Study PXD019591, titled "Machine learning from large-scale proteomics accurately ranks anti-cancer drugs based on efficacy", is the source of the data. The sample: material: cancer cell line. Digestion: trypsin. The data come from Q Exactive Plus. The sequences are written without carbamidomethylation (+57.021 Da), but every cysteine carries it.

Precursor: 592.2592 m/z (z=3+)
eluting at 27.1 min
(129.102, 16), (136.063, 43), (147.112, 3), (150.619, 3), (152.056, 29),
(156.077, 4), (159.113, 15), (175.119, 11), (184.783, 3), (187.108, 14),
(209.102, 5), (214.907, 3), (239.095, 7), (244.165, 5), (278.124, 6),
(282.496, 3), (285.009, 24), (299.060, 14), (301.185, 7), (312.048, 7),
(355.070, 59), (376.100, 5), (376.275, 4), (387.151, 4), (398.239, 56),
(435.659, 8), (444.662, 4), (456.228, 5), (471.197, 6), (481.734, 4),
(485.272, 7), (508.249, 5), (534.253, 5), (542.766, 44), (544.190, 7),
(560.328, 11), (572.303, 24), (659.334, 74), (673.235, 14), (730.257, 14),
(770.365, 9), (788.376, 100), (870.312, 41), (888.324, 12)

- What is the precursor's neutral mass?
  1773.756 Da, obtained as 3 × (m/z − 1.00728).

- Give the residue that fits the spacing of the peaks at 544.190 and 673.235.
  It works out to 129.045, which fits glutamate (E) (residue mass 129.043).

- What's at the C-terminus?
  K (lysine).

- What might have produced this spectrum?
  AHS(ph)PAEGASVESSSPGPK
Probability correct: 0.99

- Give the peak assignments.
  147.112 y1
244.165 y2
301.185 y3
398.239 y4
485.272 y5
572.303 y6
659.334 y7
788.376 y8
209.102 b2
376.100 b3
544.190 b5
673.235 b6
730.257 b7
888.324 b9
444.662 b9(2+)
129.102 y1-H2O
770.365 y8-H2O
542.766 y12-H2O(2+)
278.124 b3-H3PO4
870.312 b9-H2O
435.659 b9-H2O(2+)
159.113 int SV-CO
187.108 int SV

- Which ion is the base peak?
  Identity of m/z 788.376: y8 - the last 8 residues (ESSSPGPK), charge 1+.

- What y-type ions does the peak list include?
  y1, y2, y3, y4, y5, y6, y7 and y8.